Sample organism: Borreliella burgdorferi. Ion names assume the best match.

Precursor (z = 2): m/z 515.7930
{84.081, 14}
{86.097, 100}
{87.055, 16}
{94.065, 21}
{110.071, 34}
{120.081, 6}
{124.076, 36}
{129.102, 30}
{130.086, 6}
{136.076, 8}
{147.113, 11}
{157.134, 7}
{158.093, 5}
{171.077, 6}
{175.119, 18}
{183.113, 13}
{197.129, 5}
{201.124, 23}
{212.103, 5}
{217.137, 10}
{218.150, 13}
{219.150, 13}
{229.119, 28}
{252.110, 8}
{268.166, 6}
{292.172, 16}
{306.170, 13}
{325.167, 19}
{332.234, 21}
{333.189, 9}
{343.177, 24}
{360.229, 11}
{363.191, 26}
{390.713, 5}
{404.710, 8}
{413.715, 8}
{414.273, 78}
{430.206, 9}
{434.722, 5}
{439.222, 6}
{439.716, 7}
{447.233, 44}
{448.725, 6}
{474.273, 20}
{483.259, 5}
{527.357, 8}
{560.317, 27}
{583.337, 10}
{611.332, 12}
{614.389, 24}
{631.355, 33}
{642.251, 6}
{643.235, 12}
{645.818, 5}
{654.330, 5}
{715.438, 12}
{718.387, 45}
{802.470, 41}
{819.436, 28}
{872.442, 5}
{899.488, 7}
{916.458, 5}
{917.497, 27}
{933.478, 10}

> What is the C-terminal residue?
K = lysine.

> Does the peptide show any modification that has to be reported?
Yes. The peptide carries the following: deamidation on N2 and deamidation on N4.

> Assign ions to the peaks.
84.081 is imm K-NH3, 86.097 is imm L/I, 129.102 is y1-H2O, 130.086 is y1-NH3, 147.113 is y1, 201.124 is a2, 229.119 is b2, 332.234 is y3, 439.222 is b4-H2O, 802.470 is y7, 899.488 is y8-H2O, 917.497 is y8

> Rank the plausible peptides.
IN(+0.98)IN(+0.98)ELGKK
Match probability: 0.99
Runners-up: none

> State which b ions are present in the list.
b2.

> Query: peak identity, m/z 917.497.
The peak at m/z 917.497 is the ion y8, which here means the last 8 residues (NINELGKK), charge 1+.

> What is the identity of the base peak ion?
The signal at m/z 86.097 is annotated imm L/I: the immonium ion of leucine or isoleucine.

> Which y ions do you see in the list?
y1, y3, y7 and y8.